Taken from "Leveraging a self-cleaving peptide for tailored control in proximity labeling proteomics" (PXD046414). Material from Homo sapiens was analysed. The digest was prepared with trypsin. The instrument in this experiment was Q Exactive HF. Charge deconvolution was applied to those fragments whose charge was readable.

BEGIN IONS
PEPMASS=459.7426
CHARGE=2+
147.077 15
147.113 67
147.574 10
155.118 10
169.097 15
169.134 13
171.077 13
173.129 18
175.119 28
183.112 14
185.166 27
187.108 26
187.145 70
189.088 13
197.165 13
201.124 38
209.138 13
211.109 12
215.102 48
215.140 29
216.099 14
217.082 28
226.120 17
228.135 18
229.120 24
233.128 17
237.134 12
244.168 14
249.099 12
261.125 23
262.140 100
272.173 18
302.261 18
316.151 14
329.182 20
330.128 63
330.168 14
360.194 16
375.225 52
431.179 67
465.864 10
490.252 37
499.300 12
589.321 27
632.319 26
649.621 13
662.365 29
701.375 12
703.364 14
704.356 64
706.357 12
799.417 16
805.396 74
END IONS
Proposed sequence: ITDVDIDK
ID confidence: very strong, 99%
Elemental formula: C39H67N9O16
Mass error: +0.1 ppm
Cleavages seen: 7 of 7
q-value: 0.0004
From protein: Mediator of RNA polymerase II transcription subunit 16 (MED16, Q9Y2X0)
Residues: 587-594
Taxon: Homo sapiens
Assigned peaks: 147.113 is y1, 187.145 is a2, 215.140 is b2, 262.140 is y2, 316.151 is int TDV, 330.128 is int DVD, 330.168 is b3, 375.225 is y3, 431.179 is int TDVD, 490.252 is y4, 589.321 is y5, 805.396 is y7